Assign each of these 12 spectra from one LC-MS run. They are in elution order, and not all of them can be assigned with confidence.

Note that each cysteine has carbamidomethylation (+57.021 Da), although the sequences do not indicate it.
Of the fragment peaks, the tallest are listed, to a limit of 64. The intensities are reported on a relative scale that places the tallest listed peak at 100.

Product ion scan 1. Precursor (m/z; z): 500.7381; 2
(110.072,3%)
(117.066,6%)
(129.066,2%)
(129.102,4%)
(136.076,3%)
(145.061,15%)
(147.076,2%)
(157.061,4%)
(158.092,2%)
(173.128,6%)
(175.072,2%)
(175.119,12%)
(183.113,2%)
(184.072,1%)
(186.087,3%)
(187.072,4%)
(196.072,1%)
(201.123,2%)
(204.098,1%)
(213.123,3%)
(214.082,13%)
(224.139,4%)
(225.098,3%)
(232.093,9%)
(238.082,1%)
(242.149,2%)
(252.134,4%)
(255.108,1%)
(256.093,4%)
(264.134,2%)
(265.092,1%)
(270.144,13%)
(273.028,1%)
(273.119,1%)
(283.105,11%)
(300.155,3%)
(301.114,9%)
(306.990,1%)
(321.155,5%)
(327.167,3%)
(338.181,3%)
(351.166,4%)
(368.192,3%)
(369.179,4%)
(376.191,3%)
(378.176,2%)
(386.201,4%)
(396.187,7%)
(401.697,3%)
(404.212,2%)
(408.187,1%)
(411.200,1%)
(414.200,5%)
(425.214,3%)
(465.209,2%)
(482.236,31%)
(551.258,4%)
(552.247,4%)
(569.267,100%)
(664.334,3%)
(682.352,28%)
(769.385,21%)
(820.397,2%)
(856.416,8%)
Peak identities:
- 175.12: y1
- 338.18: y2
- 425.21: y3
- 482.24: y4
- 569.27: y5
- 682.35: y6
- 769.39: y7
- 856.42: y8
- 145.06: b2
- 232.09: b3
- 158.09: y1-NH3
- 321.16: y2-NH3
- 408.19: y3-NH3
- 465.21: y4-NH3
- 551.26: y5-H2O
- 552.25: y5-NH3
- 664.33: y6-H2O
- 376.19: y7-H2O²⁺
- 214.08: b3-H2O
- 301.11: b4-H2O
- 414.20: b5-H2O
- 117.07: a2
- 204.10: a3
- 147.08: internal SS-CO
- 157.06: internal SS-H2O
- 173.13: internal SL-CO
- 175.07: internal SS
- 183.11: internal SL-H2O
- 201.12: internal SL
- 136.08: imm(Y)
Best hit: SGSSLSGSYR, probability 0.99
Share of listed intensity explained: 74%
Bonds covered: 8 of 9
Neutral mass: 999.462 Da
Order not fixed by the main ion series: S1-G2

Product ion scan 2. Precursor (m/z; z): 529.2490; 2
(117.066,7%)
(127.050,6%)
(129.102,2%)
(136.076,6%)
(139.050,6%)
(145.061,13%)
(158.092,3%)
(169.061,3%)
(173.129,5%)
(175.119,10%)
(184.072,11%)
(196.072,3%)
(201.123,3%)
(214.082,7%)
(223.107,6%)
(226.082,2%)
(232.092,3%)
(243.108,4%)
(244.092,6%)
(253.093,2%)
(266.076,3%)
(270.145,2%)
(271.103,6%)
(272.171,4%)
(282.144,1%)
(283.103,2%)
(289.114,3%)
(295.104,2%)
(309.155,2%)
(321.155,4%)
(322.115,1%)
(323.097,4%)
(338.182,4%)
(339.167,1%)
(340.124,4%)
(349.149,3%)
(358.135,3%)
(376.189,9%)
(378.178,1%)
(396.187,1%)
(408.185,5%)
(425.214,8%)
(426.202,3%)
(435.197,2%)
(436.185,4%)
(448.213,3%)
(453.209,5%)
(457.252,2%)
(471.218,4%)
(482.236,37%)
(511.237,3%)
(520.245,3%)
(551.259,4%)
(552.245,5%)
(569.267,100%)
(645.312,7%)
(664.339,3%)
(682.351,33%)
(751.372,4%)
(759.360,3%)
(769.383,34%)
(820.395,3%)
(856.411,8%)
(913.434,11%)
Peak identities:
- 175.12: y1
- 338.18: y2
- 425.21: y3
- 482.24: y4
- 569.27: y5
- 682.35: y6
- 769.38: y7
- 856.41: y8
- 913.43: y9
- 145.06: b2
- 289.11: b4
- 158.09: y1-NH3
- 321.16: y2-NH3
- 408.19: y3-NH3
- 551.26: y5-H2O
- 552.25: y5-NH3
- 664.34: y6-H2O
- 751.37: y7-H2O
- 376.19: y7-H2O²⁺
- 448.21: y9-H2O²⁺
- 127.05: b2-H2O
- 184.07: b3-H2O
- 271.10: b4-H2O
- 358.14: b5-H2O
- 471.22: b6-H2O
- 117.07: a2
- 520.25: prec-H2O²⁺
- 173.13: internal SL-CO
- 201.12: internal SL
- 214.08: internal SGS-H2O
- 232.09: internal SGS
- 136.08: imm(Y)
Best hit: GSGSSLSGSYR, probability 0.99
Share of listed intensity explained: 78%
Bonds covered: 9 of 10
Neutral mass: 1056.483 Da
Order not fixed by the main ion series: G1-S2

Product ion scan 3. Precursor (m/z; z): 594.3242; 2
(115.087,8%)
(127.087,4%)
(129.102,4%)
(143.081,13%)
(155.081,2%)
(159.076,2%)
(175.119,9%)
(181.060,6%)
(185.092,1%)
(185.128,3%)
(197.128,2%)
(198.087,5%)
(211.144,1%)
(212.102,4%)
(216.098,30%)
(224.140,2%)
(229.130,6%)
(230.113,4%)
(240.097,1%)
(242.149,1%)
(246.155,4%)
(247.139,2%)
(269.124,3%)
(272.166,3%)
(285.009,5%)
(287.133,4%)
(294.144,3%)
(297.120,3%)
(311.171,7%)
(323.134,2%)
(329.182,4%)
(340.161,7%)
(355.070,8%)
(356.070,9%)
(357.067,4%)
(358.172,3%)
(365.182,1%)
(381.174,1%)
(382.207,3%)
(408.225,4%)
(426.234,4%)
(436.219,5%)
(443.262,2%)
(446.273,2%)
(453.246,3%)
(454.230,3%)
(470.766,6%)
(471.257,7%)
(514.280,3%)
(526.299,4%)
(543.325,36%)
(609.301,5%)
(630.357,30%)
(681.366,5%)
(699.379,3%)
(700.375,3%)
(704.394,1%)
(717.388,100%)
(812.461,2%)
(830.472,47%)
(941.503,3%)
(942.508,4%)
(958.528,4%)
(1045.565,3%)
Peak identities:
- 175.12: y1
- 246.16: y2
- 446.27: y4
- 543.33: y5
- 630.36: y6
- 717.39: y7
- 830.47: y8
- 958.53: y9
- 1045.57: y10
- 143.08: b2
- 230.11: b3
- 358.17: b4
- 471.26: b5
- 229.13: y2-NH3
- 526.30: y5-NH3
- 699.38: y7-H2O
- 812.46: y8-H2O
- 941.50: y9-NH3
- 470.77: y9-H2O²⁺
- 514.28: y10-H2O²⁺
- 212.10: b3-H2O
- 340.16: b4-H2O
- 453.25: b5-H2O
- 454.23: b5-NH3
- 115.09: a2
- 443.26: a5
- 159.08: internal AS
- 185.09: internal SP
- 185.13: internal LA
- 198.09: internal SQ-H2O
- 216.10: internal SQ
- 242.15: internal QL
- 269.12: internal ASQ-H2O
- 287.13: internal ASQ
- 311.17: internal SQL-H2O
- 329.18: internal SQL
- 942.51: y9-NH3 13C
Best hit: AASQLSSPSLAR, probability 0.99
Share of listed intensity explained: 80%
Bonds covered: 9 of 11
Neutral mass: 1186.634 Da
Order not fixed by the main ion series: S9-L10

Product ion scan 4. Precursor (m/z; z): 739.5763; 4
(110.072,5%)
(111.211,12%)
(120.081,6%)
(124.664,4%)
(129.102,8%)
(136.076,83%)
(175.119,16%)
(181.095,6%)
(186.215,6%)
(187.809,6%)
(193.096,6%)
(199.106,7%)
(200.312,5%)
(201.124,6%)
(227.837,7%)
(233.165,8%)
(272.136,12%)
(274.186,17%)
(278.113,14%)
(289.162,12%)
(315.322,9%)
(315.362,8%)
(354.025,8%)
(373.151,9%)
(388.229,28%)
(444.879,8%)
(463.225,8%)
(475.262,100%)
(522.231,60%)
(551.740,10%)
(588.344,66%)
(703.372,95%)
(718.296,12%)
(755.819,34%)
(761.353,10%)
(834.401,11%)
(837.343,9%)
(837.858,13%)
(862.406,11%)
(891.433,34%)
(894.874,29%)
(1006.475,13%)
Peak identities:
- 175.12: y1
- 289.16: y2
- 388.23: y3
- 475.26: y4
- 588.34: y5
- 703.37: y6
- 834.40: y7
- 891.43: y8
- 522.23: b4
- 761.35: b7
- 755.82: b14²⁺
- 837.34: b15²⁺
- 272.14: y2-NH3
- 718.30: b13-H2O²⁺
- 201.12: internal LS
- 278.11: internal YN
- 110.07: imm(H)
- 136.08: imm(Y)
Best hit: SYRDPAAM[Oxidation]HTGSYGYNYNGMDLSVNR, probability 0.90
Share of listed intensity explained: 73%
Bonds covered: 12 of 25
Neutral mass: 2954.276 Da
Order not fixed by the main ion series: S1-D4, P5-A7, M8-G14, N16-N18

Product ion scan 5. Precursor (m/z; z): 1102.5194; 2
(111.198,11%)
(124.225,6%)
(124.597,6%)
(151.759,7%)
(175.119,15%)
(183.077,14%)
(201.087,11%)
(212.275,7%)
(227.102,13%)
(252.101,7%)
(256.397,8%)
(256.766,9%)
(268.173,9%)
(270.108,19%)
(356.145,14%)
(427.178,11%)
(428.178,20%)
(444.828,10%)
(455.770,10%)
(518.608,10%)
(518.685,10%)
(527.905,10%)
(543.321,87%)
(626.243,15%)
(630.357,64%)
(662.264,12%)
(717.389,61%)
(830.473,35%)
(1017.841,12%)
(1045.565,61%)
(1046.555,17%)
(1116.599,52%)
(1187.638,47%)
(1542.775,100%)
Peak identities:
- 175.12: y1
- 543.32: y5
- 630.36: y6
- 717.39: y7
- 830.47: y8
- 1045.57: y10
- 1116.60: y11
- 1187.64: y12
- 1542.78: y15
- 201.09: b2
- 662.26: b7
- 183.08: b2-H2O
- 270.11: b3-H2O
- 428.18: b5-H2O
- 227.10: internal EP
- 356.15: internal EPE
Best hit: EASASSEPEEAASQLSSPSLAR, probability 0.90
Share of listed intensity explained: 78%
Bonds covered: 10 of 21
Neutral mass: 2203.024 Da
Order not fixed by the main ion series: E1-A2, S3-E7, P8-E10, S13-Q14, P18-A21

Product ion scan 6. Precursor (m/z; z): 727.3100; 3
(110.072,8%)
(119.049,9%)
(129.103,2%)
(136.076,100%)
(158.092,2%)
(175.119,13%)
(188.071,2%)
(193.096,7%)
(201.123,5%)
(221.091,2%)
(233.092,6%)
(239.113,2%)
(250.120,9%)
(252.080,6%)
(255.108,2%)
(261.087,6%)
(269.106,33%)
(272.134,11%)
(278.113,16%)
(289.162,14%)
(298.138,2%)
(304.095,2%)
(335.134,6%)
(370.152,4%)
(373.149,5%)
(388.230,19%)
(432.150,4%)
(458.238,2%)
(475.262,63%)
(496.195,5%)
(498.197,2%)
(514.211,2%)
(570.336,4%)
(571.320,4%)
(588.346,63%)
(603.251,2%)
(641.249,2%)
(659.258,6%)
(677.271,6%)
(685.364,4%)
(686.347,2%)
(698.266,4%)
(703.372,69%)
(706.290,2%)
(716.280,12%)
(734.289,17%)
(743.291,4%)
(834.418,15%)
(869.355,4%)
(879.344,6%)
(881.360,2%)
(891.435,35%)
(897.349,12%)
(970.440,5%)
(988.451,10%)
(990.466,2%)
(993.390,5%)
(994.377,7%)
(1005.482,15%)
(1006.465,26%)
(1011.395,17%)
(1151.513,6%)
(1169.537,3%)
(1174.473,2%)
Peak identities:
- 175.12: y1
- 289.16: y2
- 388.23: y3
- 475.26: y4
- 588.35: y5
- 703.37: y6
- 834.42: y7
- 891.44: y8
- 1006.47: y9
- 1169.54: y10
- 269.11: b2
- 370.15: b3
- 514.21: b5
- 677.27: b6
- 734.29: b7
- 897.35: b8
- 1011.40: b9
- 1174.47: b10
- 158.09: y1-NH3
- 272.13: y2-NH3
- 458.24: y4-NH3
- 570.34: y5-H2O
- 571.32: y5-NH3
- 685.36: y6-H2O
- 686.35: y6-NH3
- 988.45: y9-H2O
- 1151.51: y10-H2O
- 496.20: b5-H2O
- 659.26: b6-H2O
- 716.28: b7-H2O
- 879.34: b8-H2O
- 993.39: b9-H2O
- 994.38: b9-NH3
- 869.36: a8
- 193.10: internal YG-CO
- 201.12: internal LS
- 221.09: internal YG
- 239.11: internal HT
- 250.12: internal YN-CO
- 278.11: internal YN
- 304.10: internal N[Deamidated]GM
- 335.13: internal GYN
- 498.20: internal YGYN
- 110.07: imm(H)
- 136.08: imm(Y)
Best hit: MHTGSYGYNYN[Deamidated]GMDLSVNR, probability 0.98
Share of listed intensity explained: 89%
Bonds covered: 16 of 18
Neutral mass: 2178.908 Da
Order not fixed by the main ion series: M1-H2, G4-S5

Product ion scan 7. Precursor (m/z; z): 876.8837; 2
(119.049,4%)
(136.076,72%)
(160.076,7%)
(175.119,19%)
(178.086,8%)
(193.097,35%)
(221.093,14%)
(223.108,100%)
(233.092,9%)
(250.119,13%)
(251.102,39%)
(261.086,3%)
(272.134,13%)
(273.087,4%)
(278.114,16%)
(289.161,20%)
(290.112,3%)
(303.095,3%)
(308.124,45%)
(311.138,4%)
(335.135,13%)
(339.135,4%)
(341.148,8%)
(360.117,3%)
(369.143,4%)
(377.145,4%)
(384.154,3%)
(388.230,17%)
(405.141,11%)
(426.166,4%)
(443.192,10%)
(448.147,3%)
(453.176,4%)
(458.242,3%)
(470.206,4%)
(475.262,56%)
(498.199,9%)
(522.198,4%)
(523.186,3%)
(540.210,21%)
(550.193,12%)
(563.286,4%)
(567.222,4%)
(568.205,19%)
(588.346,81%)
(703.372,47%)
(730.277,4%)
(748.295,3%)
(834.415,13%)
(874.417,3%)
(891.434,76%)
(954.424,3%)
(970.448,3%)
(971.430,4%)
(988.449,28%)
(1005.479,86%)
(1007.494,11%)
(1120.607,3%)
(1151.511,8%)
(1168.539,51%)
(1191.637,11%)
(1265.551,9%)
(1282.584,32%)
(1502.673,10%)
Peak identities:
- 175.12: y1
- 289.16: y2
- 388.23: y3
- 475.26: y4
- 588.35: y5
- 703.37: y6
- 834.42: y7
- 891.43: y8
- 1005.48: y9
- 1168.54: y10
- 1282.58: y11
- 1502.67: y13
- 251.10: b2
- 308.12: b3
- 748.30: b6
- 272.13: y2-NH3
- 988.45: y9-NH3
- 1151.51: y10-NH3
- 1265.55: y11-NH3
- 233.09: b2-H2O
- 290.11: b3-H2O
- 453.18: b4-H2O
- 567.22: b5-H2O
- 568.21: b5-NH3
- 730.28: b6-H2O
- 223.11: a2
- 193.10: internal YG-CO
- 221.09: internal YG
- 250.12: internal YN-CO
- 278.11: internal YN
- 335.14: internal GYN
- 384.15: internal YGY
- 498.20: internal YGYN
- 136.08: imm(Y)
Best hit: SYGYNYNGMDLSVNR, probability 0.99
Share of listed intensity explained: 85%
Bonds covered: 13 of 14
Neutral mass: 1751.753 Da
Order not fixed by the main ion series: S1-Y2

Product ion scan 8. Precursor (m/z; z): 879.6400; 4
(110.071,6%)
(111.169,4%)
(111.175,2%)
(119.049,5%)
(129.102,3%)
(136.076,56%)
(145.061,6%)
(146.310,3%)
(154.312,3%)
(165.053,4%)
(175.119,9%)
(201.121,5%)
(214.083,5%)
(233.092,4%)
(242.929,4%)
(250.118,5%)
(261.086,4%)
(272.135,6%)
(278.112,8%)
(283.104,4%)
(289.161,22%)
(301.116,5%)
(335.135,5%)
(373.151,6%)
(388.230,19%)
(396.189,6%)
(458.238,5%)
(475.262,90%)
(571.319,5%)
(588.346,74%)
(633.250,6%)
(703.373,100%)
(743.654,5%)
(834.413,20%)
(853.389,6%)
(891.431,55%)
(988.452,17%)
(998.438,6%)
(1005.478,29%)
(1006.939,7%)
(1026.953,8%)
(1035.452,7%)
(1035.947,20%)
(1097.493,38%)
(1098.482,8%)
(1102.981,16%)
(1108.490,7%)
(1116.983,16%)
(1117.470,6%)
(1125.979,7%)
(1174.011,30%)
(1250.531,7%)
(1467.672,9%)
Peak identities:
- 175.12: y1
- 289.16: y2
- 388.23: y3
- 475.26: y4
- 588.35: y5
- 703.37: y6
- 834.41: y7
- 891.43: y8
- 1005.48: y9
- 145.06: b2
- 1097.49: b11
- 853.39: b17²⁺
- 1006.94: b20²⁺
- 1035.45: b21²⁺
- 1116.98: b22²⁺
- 1174.01: b23²⁺
- 272.14: y2-NH3
- 458.24: y4-NH3
- 571.32: y5-NH3
- 988.45: y9-NH3
- 214.08: b3-H2O
- 301.12: b4-H2O
- 201.12: internal SL
- 250.12: internal YN-CO
- 278.11: internal YN
- 335.14: internal GYN
- 110.07: imm(H)
- 136.08: imm(Y)
- 1035.95: b21²⁺ 13C
Best hit: SGSSLSGSYRDPAAMHTGSYGYNYNGMDLSVNR picked at isotope +1, probability 0.90
Share of listed intensity explained: 83%
Bonds covered: 16 of 32
Neutral mass: 3514.531 Da (M+1 peak)
Order not fixed by the main ion series: S1-G2, S3-D11, P12-T17, G18-Y20

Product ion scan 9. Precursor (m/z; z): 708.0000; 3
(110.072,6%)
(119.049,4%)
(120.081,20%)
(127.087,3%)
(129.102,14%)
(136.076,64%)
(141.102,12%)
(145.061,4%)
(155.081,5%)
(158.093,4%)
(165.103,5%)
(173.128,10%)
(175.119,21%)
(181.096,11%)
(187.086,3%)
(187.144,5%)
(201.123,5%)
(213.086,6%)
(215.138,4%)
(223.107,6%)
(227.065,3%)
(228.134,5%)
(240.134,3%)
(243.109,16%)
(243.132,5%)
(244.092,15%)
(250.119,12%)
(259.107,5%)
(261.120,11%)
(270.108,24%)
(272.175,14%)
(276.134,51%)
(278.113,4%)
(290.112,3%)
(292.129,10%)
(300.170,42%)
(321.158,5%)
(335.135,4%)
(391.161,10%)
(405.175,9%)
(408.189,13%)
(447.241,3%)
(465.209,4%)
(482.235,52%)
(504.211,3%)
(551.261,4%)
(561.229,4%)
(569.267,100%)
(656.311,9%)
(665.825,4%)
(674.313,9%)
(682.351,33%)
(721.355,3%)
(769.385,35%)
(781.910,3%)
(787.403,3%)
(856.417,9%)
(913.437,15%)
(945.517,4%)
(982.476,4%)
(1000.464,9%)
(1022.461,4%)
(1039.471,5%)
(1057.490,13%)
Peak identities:
- 175.12: y1
- 482.24: y4
- 569.27: y5
- 682.35: y6
- 769.39: y7
- 856.42: y8
- 913.44: y9
- 1000.46: y10
- 1057.49: y11
- 656.31: y18³⁺
- 155.08: b2
- 270.11: b3
- 561.23: b5
- 674.31: b6
- 787.40: b7
- 158.09: y1-NH3
- 321.16: y2-NH3
- 408.19: y3-NH3
- 465.21: y4-NH3
- 551.26: y5-H2O
- 276.13: y5-H2O²⁺
- 1039.47: y11-H2O
- 127.09: a2
- 145.06: internal GS
- 173.13: internal SL-CO
- 201.12: internal SL
- 213.09: internal PD
- 228.13: internal LN
- 250.12: internal NY-CO
- 278.11: internal NY
- 292.13: internal YQ
- 335.14: internal NYG
- 504.21: internal PDYQ
- 136.08: imm(Y)
Best hit: GPDYQLLNYGSGSSLSGSYR picked at isotope +1, probability 0.85
Share of listed intensity explained: 69%
Bonds covered: 14 of 19
Neutral mass: 2120.978 Da (M+1 peak)
Order not fixed by the main ion series: G1-P2, Y4-Q5, N8-Y9, G17-Y19

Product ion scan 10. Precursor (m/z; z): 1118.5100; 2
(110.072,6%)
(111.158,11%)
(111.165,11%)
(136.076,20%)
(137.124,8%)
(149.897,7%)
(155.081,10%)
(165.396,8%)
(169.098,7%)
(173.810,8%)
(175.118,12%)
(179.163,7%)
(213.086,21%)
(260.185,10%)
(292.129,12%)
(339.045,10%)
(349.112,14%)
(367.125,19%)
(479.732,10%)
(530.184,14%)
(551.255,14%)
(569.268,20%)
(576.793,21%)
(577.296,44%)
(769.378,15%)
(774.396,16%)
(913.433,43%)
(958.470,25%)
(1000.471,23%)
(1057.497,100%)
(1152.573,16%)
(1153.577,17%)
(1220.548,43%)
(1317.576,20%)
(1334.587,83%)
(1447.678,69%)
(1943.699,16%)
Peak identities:
- 175.12: y1
- 569.27: y5
- 769.38: y7
- 913.43: y9
- 1000.47: y10
- 1057.50: y11
- 1220.55: y12
- 1334.59: y13
- 1447.68: y14
- 551.26: y5-H2O
- 1317.58: y13-NH3
- 367.13: b4-H2O
- 530.18: b5-H2O
- 155.08: internal GP
- 213.09: internal PD
- 292.13: internal YQ
- 136.08: imm(Y)
Best hit: N[Deamidated]GPDYQLLNYGSGSSLSGSYR, probability 0.75; alternatively NGPDYQ[Deamidated]LLNYGSGSSLSGSYR, probability 0.10
The doubt is over which residue is modified.
Neutral mass: 2235.005 Da

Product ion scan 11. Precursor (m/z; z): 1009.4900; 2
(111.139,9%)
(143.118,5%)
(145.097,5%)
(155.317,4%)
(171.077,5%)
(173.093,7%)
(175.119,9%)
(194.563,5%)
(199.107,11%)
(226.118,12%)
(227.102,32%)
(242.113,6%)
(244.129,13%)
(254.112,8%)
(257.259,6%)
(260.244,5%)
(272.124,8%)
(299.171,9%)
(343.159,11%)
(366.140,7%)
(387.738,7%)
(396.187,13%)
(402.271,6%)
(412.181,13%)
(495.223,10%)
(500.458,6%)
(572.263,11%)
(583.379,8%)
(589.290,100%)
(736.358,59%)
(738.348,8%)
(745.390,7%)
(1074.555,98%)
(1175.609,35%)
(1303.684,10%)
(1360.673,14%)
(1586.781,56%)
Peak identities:
- 175.12: y1
- 589.29: y4
- 736.36: y5
- 1074.56: y8
- 1175.61: y9
- 1303.68: y10
- 1360.67: y11
- 1586.78: y13
- 572.26: y4-NH3
- 171.08: b2-H2O
- 272.12: b3-H2O
- 343.16: b4-H2O
- 145.10: internal TA-CO
- 173.09: internal TA
- 199.11: internal TP
- 226.12: internal PQ
- 227.10: internal PE
- 244.13: internal TAA
- 412.18: internal PEGQ
Best hit: TSTAAPEGQTPQIFPWMR, probability 0.90
Share of listed intensity explained: 80%
Bonds covered: 8 of 17
Neutral mass: 2016.965 Da
Order not fixed by the main ion series: T1-A5, P6-E7, P11-I13, P15-M17

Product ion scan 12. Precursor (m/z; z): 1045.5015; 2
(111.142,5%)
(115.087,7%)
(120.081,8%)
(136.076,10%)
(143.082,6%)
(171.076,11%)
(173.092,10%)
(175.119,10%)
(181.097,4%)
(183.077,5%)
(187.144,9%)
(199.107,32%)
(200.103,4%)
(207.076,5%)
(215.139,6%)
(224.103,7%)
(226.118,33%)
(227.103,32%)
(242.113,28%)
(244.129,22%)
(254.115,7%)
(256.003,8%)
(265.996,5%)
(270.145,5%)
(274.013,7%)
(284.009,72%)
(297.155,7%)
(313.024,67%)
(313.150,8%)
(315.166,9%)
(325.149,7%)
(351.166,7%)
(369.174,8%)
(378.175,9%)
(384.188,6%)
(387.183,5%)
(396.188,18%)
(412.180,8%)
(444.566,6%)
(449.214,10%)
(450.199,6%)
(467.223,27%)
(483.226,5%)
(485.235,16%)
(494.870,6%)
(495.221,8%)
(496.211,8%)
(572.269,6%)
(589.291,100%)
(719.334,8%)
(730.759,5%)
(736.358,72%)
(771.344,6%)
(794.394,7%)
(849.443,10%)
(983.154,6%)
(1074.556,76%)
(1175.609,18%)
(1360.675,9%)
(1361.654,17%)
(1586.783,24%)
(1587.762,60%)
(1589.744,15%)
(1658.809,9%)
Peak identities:
- 175.12: y1
- 589.29: y4
- 736.36: y5
- 849.44: y6
- 1074.56: y8
- 1175.61: y9
- 1361.65: y11
- 1587.76: y13
- 1658.81: y14
- 173.09: b2
- 572.27: y4-NH3
- 719.33: y5-NH3
- 242.11: b3-H2O
- 485.24: b6-H2O
- 115.09: internal AA-CO
- 143.08: internal AA
- 181.10: internal TP-H2O
- 199.11: internal TP
- 226.12: internal PQ
- 227.10: internal PE
- 244.13: internal TAA
- 369.17: internal AAPE
- 120.08: imm(F)
Best hit: ATSTAAPEGQ[Deamidated]TPQIFPWMR, probability 0.98
Share of listed intensity explained: 56%
Bonds covered: 10 of 18
Neutral mass: 2088.988 Da
Order not fixed by the main ion series: A1-T2, S3-A5, P7-E8, G9-Q10, P12-Q13, P16-M18

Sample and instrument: The sample comes from Homo sapiens. Fragmentation | HCD.